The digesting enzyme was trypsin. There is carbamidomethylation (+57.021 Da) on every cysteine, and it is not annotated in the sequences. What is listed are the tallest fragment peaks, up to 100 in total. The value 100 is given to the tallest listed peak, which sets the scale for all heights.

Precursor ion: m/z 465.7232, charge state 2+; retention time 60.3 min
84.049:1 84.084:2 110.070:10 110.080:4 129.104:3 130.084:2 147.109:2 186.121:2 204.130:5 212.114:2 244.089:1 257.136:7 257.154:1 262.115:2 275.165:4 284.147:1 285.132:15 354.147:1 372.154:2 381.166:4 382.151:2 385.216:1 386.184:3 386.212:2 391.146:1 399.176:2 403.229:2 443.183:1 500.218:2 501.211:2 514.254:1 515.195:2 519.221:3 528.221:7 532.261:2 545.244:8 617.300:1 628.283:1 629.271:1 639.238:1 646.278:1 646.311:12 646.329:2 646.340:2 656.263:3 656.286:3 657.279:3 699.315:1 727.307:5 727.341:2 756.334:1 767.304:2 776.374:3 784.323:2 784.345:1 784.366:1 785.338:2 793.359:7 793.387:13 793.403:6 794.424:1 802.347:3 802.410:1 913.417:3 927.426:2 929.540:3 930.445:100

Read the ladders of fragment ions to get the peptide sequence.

With m/z 465.7232 and charge 2+, the precursor has a neutral mass of 929.432 Da.

Start at 19.018 (water plus a proton) and follow the y series from the C-terminus:
y2 204.130: +185.112 = possibly G + K
y4 403.229: +199.099 = possibly A + Q
y6 646.311: +243.082 = possibly D + Q, or E + N, or G + W
y7 793.387: +147.076 = F
Between the last y ion and the whole peptide (MH+): 137.05 = H

Take a proton (1.007) as the start and read the b series from the N-terminus:
b2 285.132: +284.125 = possibly F + H
b3 399.176: +114.044 = N
b4 528.221: +129.045 = E
b5 656.286: +128.065 = Q
b6 727.307: +71.021 = A
b7 784.345: +57.038 = G
MH+ minus water minus the last b ion: 128.08 = K

We match the spectrum to HFNEQAGK, calculated mass 929.436 Da.

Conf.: 99%
Assigned peaks: 110.070: immonium H | 130.084: y_1-NH3 | 204.130: y_2 | 257.136: a_2 | 285.132: b_2 | 381.166: b_3-H2O | 382.151: b_3-NH3 | 385.216: y_4-H2O | 399.176: b_3 | 403.229: y_4 | 514.254: y_5-H2O | 519.221: int(FNEQ) | 528.221: b_4 | 628.283: a_5 | 646.311: y_6 | 656.286: b_5 | 699.315: a_6 | 727.307: b_6 | 767.304: b_7-NH3 | 784.345: b_7 | 793.387: y_7 | 930.445: precursor